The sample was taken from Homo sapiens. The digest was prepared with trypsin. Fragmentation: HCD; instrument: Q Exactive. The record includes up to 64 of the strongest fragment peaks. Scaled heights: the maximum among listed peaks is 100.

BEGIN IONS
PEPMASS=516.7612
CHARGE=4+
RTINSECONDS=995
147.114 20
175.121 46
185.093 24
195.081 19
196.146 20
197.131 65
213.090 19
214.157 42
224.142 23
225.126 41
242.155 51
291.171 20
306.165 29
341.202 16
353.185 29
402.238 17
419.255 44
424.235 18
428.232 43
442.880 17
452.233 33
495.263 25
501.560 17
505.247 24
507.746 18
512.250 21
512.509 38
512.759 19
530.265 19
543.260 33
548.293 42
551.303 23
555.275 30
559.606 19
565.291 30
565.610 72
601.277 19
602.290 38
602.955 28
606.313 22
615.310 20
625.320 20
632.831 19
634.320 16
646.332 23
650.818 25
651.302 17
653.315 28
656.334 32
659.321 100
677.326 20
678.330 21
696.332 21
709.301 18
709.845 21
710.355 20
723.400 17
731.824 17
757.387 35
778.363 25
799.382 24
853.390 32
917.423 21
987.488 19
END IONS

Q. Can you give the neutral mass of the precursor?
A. The calculation (m/z − 1.00728) × 4 returns 2063.016 Da.

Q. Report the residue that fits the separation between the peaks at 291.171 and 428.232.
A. With a residue mass of 137.059, histidine (H) matches the gap of 137.061.

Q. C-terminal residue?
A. Residue: lysine (K).

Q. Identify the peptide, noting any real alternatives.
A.
1. QLQPSRPGPGEC(cam)TLDHGSK (99%)

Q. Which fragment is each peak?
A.
y16^3: 565.610
b2: 242.155
y4: 428.232
a2: 214.157
b2-NH3: 225.126
precursor-NH3^4: 512.509
y7: 757.387
y5: 543.260
y6: 656.334
b11-H2O^2: 565.291
b3-NH3: 353.185
y15^2: 799.382
b2-H2O: 224.142
b13-NH3^2: 696.332
y8: 917.423
precursor-H2O^4: 512.250
y1: 147.114
y3: 291.171
precursor-NH3^4 iso1: 512.759
b8-NH3^2: 424.235